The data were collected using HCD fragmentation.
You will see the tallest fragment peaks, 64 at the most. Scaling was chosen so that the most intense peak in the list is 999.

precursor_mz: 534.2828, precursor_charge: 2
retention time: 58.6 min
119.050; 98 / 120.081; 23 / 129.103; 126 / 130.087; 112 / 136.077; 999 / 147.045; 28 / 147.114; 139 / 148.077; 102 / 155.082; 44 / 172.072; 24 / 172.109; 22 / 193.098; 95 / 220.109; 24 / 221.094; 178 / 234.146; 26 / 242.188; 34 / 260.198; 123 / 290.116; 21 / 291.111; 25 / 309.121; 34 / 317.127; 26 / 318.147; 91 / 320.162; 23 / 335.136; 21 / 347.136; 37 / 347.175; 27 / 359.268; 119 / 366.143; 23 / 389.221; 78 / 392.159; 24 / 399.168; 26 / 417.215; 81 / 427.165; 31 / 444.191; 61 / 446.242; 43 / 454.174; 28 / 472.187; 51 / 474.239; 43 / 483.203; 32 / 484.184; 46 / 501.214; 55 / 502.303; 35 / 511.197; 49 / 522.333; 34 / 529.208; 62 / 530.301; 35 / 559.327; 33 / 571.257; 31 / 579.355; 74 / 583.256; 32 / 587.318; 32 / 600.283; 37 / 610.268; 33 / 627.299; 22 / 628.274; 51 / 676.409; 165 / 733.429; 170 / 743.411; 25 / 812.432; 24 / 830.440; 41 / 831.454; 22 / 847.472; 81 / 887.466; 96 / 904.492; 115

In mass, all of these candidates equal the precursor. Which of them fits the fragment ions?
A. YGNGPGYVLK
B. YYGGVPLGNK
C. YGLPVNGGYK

Candidate A. Matched b and y fragment ions: 12 for A, 2 for B and 5 for C.

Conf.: 99%
What each peak is:
136.077 imm(Y)
221.094 b2
733.429 y7
676.409 y6
147.114 y1
129.103 y1-H2O
260.198 y2
359.268 y3
904.492 y9
130.087 y1-NH3
887.466 y9-NH3
193.098 a2
318.147 PGY internal
417.215 PGYV internal
847.472 y8
579.355 y5
529.208 b6-NH3
472.187 b5-NH3
155.082 GP internal
830.440 y8-NH3
530.301 PGYVL internal
522.333 y4
242.188 y2-H2O
317.127 b3-H2O
392.159 b4
172.072 GN internal
320.162 GYV internal
335.136 b3